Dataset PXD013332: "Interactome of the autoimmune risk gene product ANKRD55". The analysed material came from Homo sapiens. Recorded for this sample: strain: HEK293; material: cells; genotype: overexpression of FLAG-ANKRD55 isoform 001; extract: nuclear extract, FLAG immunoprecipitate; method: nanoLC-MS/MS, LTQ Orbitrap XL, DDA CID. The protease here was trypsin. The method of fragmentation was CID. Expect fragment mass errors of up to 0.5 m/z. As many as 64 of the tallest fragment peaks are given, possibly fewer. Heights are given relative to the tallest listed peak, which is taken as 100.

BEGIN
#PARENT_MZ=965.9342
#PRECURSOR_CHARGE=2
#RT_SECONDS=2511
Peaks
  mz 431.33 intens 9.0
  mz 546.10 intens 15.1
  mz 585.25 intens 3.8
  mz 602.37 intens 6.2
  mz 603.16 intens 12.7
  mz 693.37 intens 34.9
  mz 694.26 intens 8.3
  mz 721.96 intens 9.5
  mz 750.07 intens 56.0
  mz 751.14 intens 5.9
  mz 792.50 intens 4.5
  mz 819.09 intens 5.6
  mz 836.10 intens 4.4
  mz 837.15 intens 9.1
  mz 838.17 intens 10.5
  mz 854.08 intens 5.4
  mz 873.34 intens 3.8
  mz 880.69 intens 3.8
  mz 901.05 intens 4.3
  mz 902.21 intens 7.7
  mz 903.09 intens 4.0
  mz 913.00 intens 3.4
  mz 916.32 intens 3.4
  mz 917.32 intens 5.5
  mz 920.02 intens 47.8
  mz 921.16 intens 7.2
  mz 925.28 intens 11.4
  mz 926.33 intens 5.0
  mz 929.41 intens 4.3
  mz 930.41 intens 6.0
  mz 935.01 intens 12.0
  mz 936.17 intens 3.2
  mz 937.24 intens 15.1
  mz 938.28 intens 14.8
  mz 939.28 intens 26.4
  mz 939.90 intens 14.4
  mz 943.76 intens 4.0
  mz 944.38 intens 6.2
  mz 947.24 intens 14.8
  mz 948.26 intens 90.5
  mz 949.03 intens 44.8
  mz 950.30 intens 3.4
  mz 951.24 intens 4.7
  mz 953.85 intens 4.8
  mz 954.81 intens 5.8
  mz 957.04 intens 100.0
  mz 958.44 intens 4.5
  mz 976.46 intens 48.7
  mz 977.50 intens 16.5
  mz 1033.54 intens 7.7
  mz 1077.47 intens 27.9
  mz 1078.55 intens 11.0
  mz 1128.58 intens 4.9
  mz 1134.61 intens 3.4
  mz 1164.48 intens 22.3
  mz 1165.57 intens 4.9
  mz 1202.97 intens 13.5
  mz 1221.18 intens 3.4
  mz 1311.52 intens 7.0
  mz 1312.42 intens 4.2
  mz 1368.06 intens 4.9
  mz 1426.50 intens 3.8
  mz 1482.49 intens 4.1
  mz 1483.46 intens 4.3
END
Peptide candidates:
1. (+57.02)-QATM(+15.99)DFSTPSVFDQQR, 0.65
2. other, 0.35
Observed mass: 1929.854 Da
Assignments:
| m/z | ion |
|---|---|
| 957.04 | prec-H2O++ |
| 750.07 | b6-NH3 |
| 976.46 | y8 |
| 693.37 | y5 |
| 1077.47 | y9 |
| 1164.48 | y10 |
| 977.50 | y8 iso1 |
| 937.24 | b8-H2O |
| 546.10 | y4 |
| 603.16 | b5-NH3 |
| 1078.55 | y9 iso1 |
| 838.17 | y14++ |
| 837.15 | b7-NH3 |
| 431.33 | y3 |
| 694.26 | y5 iso1 |
| 1311.52 | y11 |
| 602.37 | b5-H2O |
| 751.14 | b6-NH3 iso1 |
| 1165.57 | y10 iso1 |
| 792.50 | y6 |
| 958.44 | y8-H2O |
| 1483.46 | b13-NH3 |
| 1312.42 | y11 iso1 |
| 1482.49 | b13-H2O |
| 873.34 | y15++ |
| 1426.50 | y12 |